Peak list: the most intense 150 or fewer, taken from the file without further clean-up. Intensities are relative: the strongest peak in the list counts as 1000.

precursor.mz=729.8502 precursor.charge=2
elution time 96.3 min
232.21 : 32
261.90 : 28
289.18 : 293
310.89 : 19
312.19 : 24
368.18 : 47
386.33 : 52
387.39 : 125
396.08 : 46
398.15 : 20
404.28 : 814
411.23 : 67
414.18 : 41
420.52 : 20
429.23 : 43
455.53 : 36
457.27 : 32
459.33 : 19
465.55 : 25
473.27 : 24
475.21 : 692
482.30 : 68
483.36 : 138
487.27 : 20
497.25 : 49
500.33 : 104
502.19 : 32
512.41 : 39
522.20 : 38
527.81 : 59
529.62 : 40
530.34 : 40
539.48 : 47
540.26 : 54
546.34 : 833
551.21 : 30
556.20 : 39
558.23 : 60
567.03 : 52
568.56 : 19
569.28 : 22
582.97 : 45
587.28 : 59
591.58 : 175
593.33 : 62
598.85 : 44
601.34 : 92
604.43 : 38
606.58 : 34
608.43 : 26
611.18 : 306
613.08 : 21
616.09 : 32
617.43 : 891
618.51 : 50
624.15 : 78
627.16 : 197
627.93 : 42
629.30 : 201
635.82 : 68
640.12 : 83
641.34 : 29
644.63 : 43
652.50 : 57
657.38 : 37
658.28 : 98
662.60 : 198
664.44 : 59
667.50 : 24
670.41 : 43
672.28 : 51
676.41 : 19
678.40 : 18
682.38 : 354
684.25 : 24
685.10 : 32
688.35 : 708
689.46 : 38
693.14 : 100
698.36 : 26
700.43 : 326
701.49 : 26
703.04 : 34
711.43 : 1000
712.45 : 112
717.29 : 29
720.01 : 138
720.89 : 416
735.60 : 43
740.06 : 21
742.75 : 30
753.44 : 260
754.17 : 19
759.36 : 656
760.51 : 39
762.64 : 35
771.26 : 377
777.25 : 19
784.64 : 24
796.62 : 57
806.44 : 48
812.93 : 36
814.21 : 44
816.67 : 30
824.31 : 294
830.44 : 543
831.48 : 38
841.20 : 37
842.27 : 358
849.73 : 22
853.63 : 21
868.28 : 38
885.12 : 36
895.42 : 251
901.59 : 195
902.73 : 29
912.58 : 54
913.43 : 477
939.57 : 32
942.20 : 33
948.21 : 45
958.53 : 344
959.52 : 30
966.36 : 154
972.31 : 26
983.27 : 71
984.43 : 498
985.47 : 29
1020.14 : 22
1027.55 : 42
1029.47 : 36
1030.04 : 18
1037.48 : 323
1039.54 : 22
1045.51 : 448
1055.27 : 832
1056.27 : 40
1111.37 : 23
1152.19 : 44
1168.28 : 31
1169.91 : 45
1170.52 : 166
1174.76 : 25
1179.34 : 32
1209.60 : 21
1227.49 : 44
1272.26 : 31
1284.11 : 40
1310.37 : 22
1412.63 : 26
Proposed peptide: GLGGESGAAAAAAADGGR (confidence 0.99)
Elemental formula: C57H95N21O24; Monoisotopic mass: 1457.6859 Da; Error: -0.0 ppm; Cleavages seen: 12 of 17; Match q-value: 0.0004; Protein match: Major ampullate spidroin 3B variant 1 (MaSp3B1, A0A8X6WL15); Precursor neutral mass: 1457.686 Da; Order not shown by the fragments: G1-E5, G17-R18
Interpreted peaks:
232.21 → y2
289.18 → y3
404.28 → y4
475.21 → y5
546.34 → y6
617.43 → y7
688.35 → y8
759.36 → y9
830.44 → y10
901.59 → y11
958.53 → y12
1045.51 → y13
414.18 → b5
558.23 → b7
629.30 → b8
700.43 → b9
771.26 → b10
842.27 → b11
913.43 → b12
984.43 → b13
1170.52 → b15
1227.49 → b16
457.27 → y5-H2O
483.36 → b6-H2O
540.26 → b7-H2O
682.38 → b9-H2O
753.44 → b10-H2O
824.31 → b11-H2O
895.42 → b12-H2O
966.36 → b13-H2O
1037.48 → b14-H2O
1209.60 → b16-H2O
473.27 → a6
530.34 → a7
601.34 → a8
720.89 → parent-H2O++
618.51 → y7 isotope
689.46 → y8 isotope
760.51 → y9 isotope
831.48 → y10 isotope
902.73 → y11 isotope
959.52 → y12 isotope
985.47 → b13 isotope

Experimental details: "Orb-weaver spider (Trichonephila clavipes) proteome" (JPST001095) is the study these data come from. The sample was prepared from Trichonephila clavipes. Sample details: material: dragline silk. Enzyme used for proteolysis: trypsin. Spectrometer: LTQ Orbitrap. Low-resolution MS/MS; allow 0.5 m/z on fragment masses.